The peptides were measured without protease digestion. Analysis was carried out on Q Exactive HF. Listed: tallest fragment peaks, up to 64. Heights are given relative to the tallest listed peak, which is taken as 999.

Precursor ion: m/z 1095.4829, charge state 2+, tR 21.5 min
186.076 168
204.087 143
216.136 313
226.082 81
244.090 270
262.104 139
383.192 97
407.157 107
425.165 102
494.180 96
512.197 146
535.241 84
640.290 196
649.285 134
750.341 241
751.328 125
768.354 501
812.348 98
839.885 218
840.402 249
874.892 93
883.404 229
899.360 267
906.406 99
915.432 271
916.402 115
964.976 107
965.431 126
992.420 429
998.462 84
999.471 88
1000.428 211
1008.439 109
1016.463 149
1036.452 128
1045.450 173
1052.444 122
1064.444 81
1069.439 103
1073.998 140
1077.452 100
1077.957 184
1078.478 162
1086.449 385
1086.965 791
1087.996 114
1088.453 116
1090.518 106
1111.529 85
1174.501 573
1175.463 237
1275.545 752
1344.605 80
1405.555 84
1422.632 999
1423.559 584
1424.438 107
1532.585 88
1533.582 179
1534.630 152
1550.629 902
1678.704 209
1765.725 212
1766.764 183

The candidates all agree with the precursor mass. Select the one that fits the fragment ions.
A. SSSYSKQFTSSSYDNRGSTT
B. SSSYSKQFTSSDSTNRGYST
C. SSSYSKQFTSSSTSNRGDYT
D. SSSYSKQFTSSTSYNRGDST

SSSYSKQFTSSTSYNRGDST (D). Matched b and y fragment ions: 15 for A, 15 for B, 15 for C and 19 for D.

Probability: 0.99
Fragment annotation: 244.090 b3-H2O; 262.104 b3; 407.157 b4-H2O; 425.165 b4; 494.180 b5-H2O; 512.197 b5; 535.241 y5; 640.290 b6; 649.285 y6; 750.341 b7-H2O; 751.328 b7-NH3; 768.354 b7; 812.348 y7; 839.885 y15 2+; 874.892 y16-NH3 2+; 883.404 y16 2+; 906.406 b16 2+; 915.432 b8; 992.420 b18 2+; 998.462 b9-H2O; 999.471 b9-H2O isotope; 1000.428 y9; 1008.439 y18 2+; 1016.463 b9; 1069.439 y10-H2O; 1086.965 precursor-NH3 2+; 1174.501 y11; 1275.545 y12; 1422.632 y13